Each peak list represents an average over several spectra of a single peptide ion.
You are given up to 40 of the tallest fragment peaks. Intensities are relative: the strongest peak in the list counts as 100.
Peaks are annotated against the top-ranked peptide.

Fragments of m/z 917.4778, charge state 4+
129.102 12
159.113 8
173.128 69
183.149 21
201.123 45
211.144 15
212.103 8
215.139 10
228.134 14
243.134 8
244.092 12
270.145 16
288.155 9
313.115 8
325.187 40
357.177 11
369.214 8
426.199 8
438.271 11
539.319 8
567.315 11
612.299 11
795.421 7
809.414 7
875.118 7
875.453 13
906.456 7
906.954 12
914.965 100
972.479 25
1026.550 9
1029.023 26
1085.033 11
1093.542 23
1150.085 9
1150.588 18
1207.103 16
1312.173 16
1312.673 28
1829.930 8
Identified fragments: 809.41 y13(2+), 914.97 y15(2+) +PN, 972.48 y16(2+) +D, 1029.02 y17(2+) +I, 1093.54 y18(2+) +E, 1150.09 y19(2+) +L, 1207.10 y20(2+) +N, 1312.17 y22(2+) +PL, 875.12 y22(3+), 201.12 b2 +TV, 288.16 b3 +S, 129.10 y1-18, 906.46 y15-17(2+), 1085.03 y18-17(2+), 270.15 b3-18, 369.21 b4-18, 612.30 b6-18, 1026.55 b10-18, 173.13 a2, 183.15 PL-28 internal, 211.14 PL internal, 212.10 PN internal, 215.14 LT internal, 228.13 LN internal, 243.13 LE internal, 244.09 NE internal, 325.19 PLN internal, 357.18 NLE internal, 438.27 PLNL internal, 567.32 PLNLE internal, 875.45 y22(3+)+i, 906.95 y15-17(2+)+i, 1150.59 y19(2+)+i, 1312.67 y22(2+)+i
ID: TVSVNESLLTPLNLEIDPNAQC[+57.0215]VKQEEKEQIK
How sure: 0.90
Mods: carbamidomethylation on C22 | Elemental formula: C157H264N42O56S | Theoretical neutral mass: 3665.8822 Da | Share of listed intensity explained: 93% | Backbone bonds with an ion: 10 of 31

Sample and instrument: Sampled organism(s): Homo sapiens. Ions fragmented via HCD.